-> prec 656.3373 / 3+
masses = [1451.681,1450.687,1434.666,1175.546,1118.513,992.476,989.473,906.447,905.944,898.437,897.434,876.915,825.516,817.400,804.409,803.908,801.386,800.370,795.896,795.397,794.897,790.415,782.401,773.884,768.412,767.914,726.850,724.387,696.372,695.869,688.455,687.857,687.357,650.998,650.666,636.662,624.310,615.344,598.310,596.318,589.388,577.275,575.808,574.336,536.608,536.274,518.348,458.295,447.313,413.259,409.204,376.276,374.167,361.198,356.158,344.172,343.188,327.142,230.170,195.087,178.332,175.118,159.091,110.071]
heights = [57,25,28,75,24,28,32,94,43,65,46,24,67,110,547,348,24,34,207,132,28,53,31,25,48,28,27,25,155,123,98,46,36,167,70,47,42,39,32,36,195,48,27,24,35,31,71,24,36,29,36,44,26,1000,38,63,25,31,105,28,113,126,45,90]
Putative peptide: [TMT6plex]-NRDSDK[TMT6plex]TDTDWR (probable)
Formula: C76[13C]8H133N23[15N]2O29
Monoisotopic mass: 1965.9910 Da
Precursor mass error: -0.5 ppm
Share of listed intensity explained: 63%
Bonds covered: 5 of 11
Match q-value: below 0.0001
Order taken from the database: N1-D3, S4-D5, K6-D8, T9-D10
Ion assignments: 175.118 -> y1, 361.198 -> y2, 577.275 -> y4, 575.808 -> y7^2, 615.344 -> b3, 817.400 -> b5, 409.204 -> b5^2, 695.869 -> b8^2, 803.908 -> b10^2, 343.188 -> y2-H2O, 344.172 -> y2-NH3, 624.310 -> y8-H2O^2, 598.310 -> b3-NH3, 800.370 -> b5-NH3, 687.357 -> b8-NH3^2, 794.897 -> b10-H2O^2, 795.397 -> b10-NH3^2, 650.666 -> prec-NH3^3, 574.336 -> int(DK[TMT6plex]T), 159.091 -> imm W, 230.170 -> cleaved tag, 687.857 -> b8-NH3^2+i, 696.372 -> b8^2+i, 795.896 -> b10-NH3^2+i, 804.409 -> b10^2+i

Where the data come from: The sample comes from Homo sapiens. Sample conditions: material: cultured cells. enzyme=trypsin. MS/MS on Orbitrap Fusion Lumos, fragmentation by HCD.